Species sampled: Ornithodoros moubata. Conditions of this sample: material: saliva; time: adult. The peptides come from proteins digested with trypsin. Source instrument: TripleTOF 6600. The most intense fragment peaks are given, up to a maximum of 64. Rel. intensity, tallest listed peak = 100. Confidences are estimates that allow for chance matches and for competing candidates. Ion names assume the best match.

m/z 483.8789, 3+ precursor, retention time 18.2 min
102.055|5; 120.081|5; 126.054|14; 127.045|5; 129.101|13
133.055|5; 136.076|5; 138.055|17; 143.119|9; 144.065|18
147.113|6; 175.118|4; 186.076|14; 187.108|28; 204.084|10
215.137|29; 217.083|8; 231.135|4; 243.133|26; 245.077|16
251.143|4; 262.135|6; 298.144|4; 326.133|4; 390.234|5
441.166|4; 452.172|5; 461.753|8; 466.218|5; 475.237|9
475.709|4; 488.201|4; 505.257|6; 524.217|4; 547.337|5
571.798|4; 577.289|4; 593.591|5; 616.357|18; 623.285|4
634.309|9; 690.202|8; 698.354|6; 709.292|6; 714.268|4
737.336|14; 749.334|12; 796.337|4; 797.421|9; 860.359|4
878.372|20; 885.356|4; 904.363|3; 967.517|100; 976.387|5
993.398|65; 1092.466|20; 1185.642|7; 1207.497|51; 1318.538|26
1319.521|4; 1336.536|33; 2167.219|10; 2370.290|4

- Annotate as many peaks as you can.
  102.055 = E immonium; 129.101 = y1-H2O; 147.113 = y1; 187.108 = y3-NH3²⁺; 215.137 = a2; 217.083 = internal ED-CO; 243.133 = b2; 245.077 = internal ED; 262.135 = y2; 390.234 = y3; 488.201 = y8-H2O²⁺; 505.257 = y4; 634.309 = y5; 749.334 = y6; 860.359 = y7-H2O; 878.372 = y7; 993.398 = y8; 1092.466 = y9; 1207.497 = y10; 1318.538 = y11-H2O; 1319.521 = y11-NH3; 1336.536 = y11

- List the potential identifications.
  IEDVDEDEDKDK
Reliability: 0.99

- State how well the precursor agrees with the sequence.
  Calc. m/z 483.8791, error -0.4 ppm.

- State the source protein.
  Heat shock protein 83 (A0A1Z5L6T4), residues 251 to 262 (shared; other genes: 1).

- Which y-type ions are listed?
  y1, y2, y3, y4, y5, y6, y7, y8, y9, y10 and y11.